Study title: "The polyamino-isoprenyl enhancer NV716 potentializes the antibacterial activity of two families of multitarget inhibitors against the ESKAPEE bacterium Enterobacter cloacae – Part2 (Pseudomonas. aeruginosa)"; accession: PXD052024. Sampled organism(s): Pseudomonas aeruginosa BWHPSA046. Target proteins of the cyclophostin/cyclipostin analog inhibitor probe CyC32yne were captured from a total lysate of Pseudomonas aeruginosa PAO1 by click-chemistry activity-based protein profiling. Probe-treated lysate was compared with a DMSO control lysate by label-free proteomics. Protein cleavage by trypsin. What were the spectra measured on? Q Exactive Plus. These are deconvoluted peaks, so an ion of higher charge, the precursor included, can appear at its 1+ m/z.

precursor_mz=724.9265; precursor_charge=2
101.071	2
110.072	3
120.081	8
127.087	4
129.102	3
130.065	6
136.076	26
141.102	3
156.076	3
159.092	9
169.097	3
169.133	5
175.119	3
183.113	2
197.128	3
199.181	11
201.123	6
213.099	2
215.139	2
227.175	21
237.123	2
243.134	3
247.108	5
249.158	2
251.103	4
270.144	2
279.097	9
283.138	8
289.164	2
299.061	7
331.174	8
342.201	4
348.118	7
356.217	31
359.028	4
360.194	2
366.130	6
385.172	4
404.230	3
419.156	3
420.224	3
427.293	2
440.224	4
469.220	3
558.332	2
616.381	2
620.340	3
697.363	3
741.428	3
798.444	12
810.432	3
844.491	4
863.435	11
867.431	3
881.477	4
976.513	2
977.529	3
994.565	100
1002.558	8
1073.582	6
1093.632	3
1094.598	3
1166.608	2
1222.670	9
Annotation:
175.12: y_1 +R
741.43: y_6
798.44: y_7 +G
994.57: y_9 +PV
1093.63: y_10 +V
1222.67: y_11 +E
227.18: b_2 +IL
356.22: b_3 +E
199.18: a_2
169.13: internal VP-CO
197.13: internal VP
215.14: internal LE-CO
243.13: internal LE
342.20: internal LEV
Interpretation: ILEVPVGPE[Carbamidomethyl]LLGR
ID confidence: 0.60
Runners-up: none found